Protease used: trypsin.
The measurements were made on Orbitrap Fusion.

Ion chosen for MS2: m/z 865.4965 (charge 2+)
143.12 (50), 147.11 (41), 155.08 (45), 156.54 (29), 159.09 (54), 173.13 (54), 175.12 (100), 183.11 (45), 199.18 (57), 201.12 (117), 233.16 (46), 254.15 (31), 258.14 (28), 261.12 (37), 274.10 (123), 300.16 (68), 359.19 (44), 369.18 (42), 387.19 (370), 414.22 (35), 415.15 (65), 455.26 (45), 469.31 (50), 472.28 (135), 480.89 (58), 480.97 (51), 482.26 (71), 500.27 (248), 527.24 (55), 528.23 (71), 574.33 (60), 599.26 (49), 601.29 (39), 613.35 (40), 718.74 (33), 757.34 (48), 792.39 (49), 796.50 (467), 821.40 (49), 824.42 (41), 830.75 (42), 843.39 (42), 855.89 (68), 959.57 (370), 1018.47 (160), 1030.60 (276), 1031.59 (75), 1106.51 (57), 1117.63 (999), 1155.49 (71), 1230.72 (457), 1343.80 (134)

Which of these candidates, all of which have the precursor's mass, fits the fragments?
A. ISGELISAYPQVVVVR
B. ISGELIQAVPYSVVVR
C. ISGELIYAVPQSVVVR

Choice A, ISGELISAYPQVVVVR.

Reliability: 0.99
Fragment assignments:
  175.12 y1
  796.50 y7
  959.57 y8
  1030.60 y9
  1117.63 y10
  1230.72 y11
  1343.80 y12
  201.12 b2
  258.14 b3
  387.19 b4
  500.27 b5
  613.35 b6
  183.11 b2-18
  369.18 b4-18
  482.26 b5-18
  173.13 a2
  359.19 a4
  472.28 a5
  261.12 internal YP
  274.10 internal SGE
  300.16 internal GEL
  1031.59 y9+i